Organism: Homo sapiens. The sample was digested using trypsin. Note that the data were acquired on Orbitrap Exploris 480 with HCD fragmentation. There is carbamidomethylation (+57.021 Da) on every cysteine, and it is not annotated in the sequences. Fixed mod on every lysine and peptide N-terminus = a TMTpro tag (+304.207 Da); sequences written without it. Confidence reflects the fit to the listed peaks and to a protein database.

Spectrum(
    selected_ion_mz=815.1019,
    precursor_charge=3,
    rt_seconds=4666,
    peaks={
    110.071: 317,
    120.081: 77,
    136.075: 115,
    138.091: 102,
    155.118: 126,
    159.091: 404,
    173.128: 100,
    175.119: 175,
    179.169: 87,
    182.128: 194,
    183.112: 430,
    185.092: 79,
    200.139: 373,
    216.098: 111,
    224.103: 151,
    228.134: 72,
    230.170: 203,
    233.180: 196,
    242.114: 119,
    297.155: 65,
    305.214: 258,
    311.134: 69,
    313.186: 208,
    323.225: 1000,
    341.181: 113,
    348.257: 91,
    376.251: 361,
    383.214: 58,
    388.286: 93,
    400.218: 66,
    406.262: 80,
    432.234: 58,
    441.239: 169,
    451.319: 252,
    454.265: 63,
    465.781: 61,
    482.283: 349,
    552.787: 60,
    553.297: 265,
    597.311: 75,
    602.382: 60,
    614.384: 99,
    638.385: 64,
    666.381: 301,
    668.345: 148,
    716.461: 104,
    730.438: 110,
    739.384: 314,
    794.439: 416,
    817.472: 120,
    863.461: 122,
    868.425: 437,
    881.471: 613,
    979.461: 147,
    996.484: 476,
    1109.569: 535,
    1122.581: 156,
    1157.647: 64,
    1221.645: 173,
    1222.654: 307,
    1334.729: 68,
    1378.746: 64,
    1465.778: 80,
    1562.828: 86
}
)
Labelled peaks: {"y1": 175.119, "y3": 383.214, "y4": 482.283, "y5": 597.311, "y6": 668.345, "y7": 739.384, "y8": 868.425, "y9": 996.484, "y10": 1109.569, "y11": 1222.654, "y13": 1378.746, "y14": 1465.778, "y15": 1562.828, "b1": 406.262, "b2": 553.297, "b3": 666.381, "b4": 794.439, "b5": 881.471, "b8": 1122.581, "b9": 1221.645, "b10": 1334.729, "y9-NH3": 979.461, "b3-CH4SO": 602.382, "b4-CH4SO": 730.438, "b5-CH4SO": 817.472, "b5-H2O": 863.461, "b9-CH4SO": 1157.647, "a3": 638.385, "internal-SP": 185.092, "internal-QS": 216.098, "internal-PSG-H2O": 224.103, "internal-PSG": 242.114, "internal-PSGV": 341.181, "internal-PSGVI": 454.265, "immonium H": 110.071, "intact tag": 305.214}
Candidate: TM(+15.99)IQSPSGVILQEAADVHAR, 99%
Theoretical neutral mass: 2442.2861 Da | Bonds covered: 18 of 19 | Protein match: Desmoplakin (DSP, P15924) | Species: Homo sapiens | Precursor neutral mass: 2442.284 Da